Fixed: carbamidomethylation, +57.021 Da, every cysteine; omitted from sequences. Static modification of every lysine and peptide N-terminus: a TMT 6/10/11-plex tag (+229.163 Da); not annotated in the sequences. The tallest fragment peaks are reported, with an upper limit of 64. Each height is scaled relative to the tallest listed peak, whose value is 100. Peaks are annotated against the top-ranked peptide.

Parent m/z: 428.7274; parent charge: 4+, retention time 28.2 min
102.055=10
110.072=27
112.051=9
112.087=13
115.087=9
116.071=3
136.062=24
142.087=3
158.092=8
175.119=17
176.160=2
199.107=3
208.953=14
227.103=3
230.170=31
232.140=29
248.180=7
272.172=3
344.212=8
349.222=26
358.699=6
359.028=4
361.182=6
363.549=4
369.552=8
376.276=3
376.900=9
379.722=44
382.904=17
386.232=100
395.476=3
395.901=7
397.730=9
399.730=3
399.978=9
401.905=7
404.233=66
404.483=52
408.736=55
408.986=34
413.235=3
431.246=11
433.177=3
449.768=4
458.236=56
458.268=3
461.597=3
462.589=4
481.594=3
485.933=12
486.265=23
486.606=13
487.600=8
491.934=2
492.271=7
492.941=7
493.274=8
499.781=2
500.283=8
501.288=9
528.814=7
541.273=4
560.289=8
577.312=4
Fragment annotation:
* 175.119 = y1 +R
* 232.140 = y2 +G
* 361.182 = y3 +E
* 458.236 = y4 +P
* 344.212 = b1 +N
* 431.246 = b2 +S
* 560.289 = b3 +E
* 358.699 = b4^2 +R
* 158.092 = y1-17
* 541.273 = y5-98
* 449.768 = y6-98^2
* 413.235 = b2-18
* 528.814 = b5-17^2
* 404.233 = precursor-98^4
* 102.055 = imm(E)
* 112.087 = imm(R-17)
* 230.170 = intact tag
* 404.483 = precursor-98^4+i
Peptide candidates:
* NSERKT(ph)PEGR, almost certain
Mods: phosphorylation on T6
Formula: C62[13C]8H121N20[15N]2O25P
Monoisotopic mass: 1710.8820 Da
Precursor error: -0.9 ppm
Intensity explained: 38%
Bonds covered: 8 of 9
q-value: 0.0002
Neutral mass: 1710.880 Da
Residues whose order the peaks leave open: K5-T6

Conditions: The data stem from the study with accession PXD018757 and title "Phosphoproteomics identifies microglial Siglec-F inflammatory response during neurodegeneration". The sample material stems from Mus musculus. Sample details: method: TMT labelled, phosphopeptide enrichment, LC-MS/MS. The peptides come from proteins digested with trypsin. Fragmentation technique: HCD.